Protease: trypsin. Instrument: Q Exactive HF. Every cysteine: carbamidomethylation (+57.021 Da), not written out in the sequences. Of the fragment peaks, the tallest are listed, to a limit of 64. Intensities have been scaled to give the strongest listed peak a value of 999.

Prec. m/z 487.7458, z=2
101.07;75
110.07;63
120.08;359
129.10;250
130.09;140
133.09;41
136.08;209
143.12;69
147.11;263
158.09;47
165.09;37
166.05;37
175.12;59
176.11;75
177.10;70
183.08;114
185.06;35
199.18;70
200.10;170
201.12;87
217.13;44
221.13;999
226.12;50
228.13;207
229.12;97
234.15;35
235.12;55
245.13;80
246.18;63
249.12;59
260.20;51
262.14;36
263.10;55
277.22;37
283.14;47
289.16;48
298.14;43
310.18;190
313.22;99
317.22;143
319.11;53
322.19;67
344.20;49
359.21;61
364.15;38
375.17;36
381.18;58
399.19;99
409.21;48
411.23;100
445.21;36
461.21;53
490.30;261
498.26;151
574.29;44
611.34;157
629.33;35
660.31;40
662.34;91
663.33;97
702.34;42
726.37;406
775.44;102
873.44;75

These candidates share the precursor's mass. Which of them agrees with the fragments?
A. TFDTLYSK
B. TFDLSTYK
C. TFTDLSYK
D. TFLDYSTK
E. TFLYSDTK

B, TFDLSTYK. Matches (b and y ions) = 7 for A, 9 for B, 5 for C, 5 for D and 4 for E.

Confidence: secure, 99%
Fragment assignments: y1+ (147.11), y2+ (310.18), y3+ (411.23), y4+ (498.26), y5+ (611.34), y6+ (726.37), y7+ (873.44), b2+ (249.12), b3+ (364.15), y1-H2O+ (129.10), y1-NH3+ (130.09), a2+ (221.13), internal-LS (201.12), internal-DL (229.12), internal-FD (263.10), imm(F) (120.08), imm(Y) (136.08)